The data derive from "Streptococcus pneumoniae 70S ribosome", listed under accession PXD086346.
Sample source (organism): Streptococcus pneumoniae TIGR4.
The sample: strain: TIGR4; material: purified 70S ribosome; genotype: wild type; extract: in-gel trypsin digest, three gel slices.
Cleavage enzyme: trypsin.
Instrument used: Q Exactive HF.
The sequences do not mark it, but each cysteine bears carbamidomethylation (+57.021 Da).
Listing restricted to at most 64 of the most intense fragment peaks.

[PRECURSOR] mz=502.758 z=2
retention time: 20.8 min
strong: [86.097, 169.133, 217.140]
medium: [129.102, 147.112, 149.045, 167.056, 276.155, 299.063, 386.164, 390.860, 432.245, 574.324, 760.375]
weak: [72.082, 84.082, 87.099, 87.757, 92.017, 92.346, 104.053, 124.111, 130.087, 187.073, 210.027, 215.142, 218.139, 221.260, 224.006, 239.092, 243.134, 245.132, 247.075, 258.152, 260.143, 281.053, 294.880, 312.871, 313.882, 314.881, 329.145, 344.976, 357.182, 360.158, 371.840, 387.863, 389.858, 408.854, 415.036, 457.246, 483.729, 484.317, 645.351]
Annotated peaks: [(217.140, "a2"), (86.097, "Imm-L/I"), (432.245, "y4"), (760.375, "y8"), (129.102, "y1-H2O"), (147.112, "y1"), (574.324, "y6"), (276.155, "y2"), (245.132, "b2"), (645.351, "y7"), (84.082, "Imm-K-NH3"), (130.087, "y1-NH3"), (360.158, "b3"), (72.082, "Imm-V"), (104.053, "Imm-M"), (329.145, "internal DAAA"), (87.099, "Imm-L/I M+1")]
Likeliest peptide: LMDAAAGVEK (0.99)
Mods: none
Monoisotopic mass: 1003.5008 Da
Intensity explained: 42%
Cleavages seen: 6 of 9
Source protein: PTS system mannose-specific EIIAB component (manL, A0A0H2UN99)
Position in protein: 111-120
Precursor neutral mass: 1003.501 Da
Residues the ladder does not order: L1-M2, G7-V8